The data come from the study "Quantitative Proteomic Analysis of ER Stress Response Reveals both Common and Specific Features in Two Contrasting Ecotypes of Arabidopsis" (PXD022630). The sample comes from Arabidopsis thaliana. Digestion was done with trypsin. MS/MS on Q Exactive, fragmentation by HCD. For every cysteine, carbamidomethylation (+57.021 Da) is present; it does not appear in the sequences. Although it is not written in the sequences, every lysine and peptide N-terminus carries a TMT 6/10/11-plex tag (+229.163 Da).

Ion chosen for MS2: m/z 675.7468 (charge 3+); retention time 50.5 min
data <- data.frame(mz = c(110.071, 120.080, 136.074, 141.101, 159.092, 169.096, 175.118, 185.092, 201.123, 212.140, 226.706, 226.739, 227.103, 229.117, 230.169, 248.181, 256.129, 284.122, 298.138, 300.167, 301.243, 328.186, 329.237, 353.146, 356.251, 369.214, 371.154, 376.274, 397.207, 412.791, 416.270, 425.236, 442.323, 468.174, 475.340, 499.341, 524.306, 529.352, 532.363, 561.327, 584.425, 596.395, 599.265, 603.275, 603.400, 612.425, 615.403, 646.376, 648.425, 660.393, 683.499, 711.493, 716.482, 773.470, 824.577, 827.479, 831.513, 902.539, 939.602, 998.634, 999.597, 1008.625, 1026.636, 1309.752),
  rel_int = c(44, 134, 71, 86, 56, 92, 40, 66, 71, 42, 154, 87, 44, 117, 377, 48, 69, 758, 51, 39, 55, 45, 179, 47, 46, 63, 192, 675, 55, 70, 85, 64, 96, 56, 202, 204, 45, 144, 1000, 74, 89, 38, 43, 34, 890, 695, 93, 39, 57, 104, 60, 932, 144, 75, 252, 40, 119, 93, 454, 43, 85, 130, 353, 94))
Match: VLGLVLDSPADIAGVK
P(correct): 0.99
Also possible: none found
Modified residues: only the fixed ones
Molecular formula: C87[13C]8H163N19[15N]2O26
Calculated mass: 2024.2287 Da
Share of listed intensity explained: 81%
Bond coverage: 15 of 15
Marked peaks: y1 +K at 376.274, y2 +V at 475.340, y3 +G at 532.363, y4 +A at 603.400, y5 +I at 716.482, y6 +D at 831.513, y7 +A at 902.539, y8 +P at 999.597, b1 +V at 329.237, b2 +L at 442.323, b3 +G at 499.341, b4 +L at 612.425, b5 +V at 711.493, b6 +L at 824.577, b7 +D at 939.602, b8 +S at 1026.636, b11 +PAD at 1309.752, b8-H2O at 1008.625, a1 at 301.243, a4 at 584.425, a5 at 683.499, a8 at 998.634, internal PA-CO at 141.101, internal PA at 169.096, internal SP at 185.092, internal LD-CO at 201.123, internal LD at 229.117, internal SPA at 256.129, internal PAD at 284.122, internal VLD at 328.186, internal DSPA at 371.154, internal PADI at 397.207, cleaved tag at 230.169